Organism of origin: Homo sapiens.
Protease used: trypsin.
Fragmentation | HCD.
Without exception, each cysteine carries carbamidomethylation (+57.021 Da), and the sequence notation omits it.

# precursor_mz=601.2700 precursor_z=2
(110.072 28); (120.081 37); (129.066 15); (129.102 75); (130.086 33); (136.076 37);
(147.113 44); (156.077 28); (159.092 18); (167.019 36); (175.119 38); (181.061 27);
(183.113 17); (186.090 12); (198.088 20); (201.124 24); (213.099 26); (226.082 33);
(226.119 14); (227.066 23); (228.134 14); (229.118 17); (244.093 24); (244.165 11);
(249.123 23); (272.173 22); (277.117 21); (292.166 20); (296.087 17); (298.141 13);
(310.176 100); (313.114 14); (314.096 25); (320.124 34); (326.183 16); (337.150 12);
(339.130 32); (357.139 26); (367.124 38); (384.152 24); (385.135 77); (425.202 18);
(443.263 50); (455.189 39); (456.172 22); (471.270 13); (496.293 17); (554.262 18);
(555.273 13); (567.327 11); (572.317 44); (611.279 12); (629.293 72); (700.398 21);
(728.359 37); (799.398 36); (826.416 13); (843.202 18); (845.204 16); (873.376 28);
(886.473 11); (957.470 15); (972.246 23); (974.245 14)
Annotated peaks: 310.18 y2 | 385.14 b4-NH3 | 129.10 y1-H2O | 629.29 b7 | 147.11 y1 | 455.19 b5-H2O | 120.08 imm(F) | 136.08 imm(Y) | 728.36 y6 | 799.40 y7 | 320.12 GFD internal | 226.08 b2-H2O | 130.09 y1-NH3 | 873.38 b9-H2O | 314.10 b3-NH3 | 244.09 b2 | 384.15 b4-H2O | 227.07 b2-NH3 | 456.17 b5-NH3 | 292.17 y2-H2O | 425.20 y3 | 554.26 b6-H2O | 957.47 y9 | 313.11 b3-H2O | 228.13 AVG internal | 611.28 b7-H2O
First choice: QDSAAVGFDYK at M+1 [0.90]
Modifications: none; Molecular formula: C53H77N13O19; Intensity explained: 53%; From protein: Src substrate cortactin (CTTN, Q14247); Taxon: Homo sapiens; Precursor neutral mass: 1200.525 Da (M+1 peak); Order not fixed by the main ion series: Q1-D2, S3-A4, V6-G7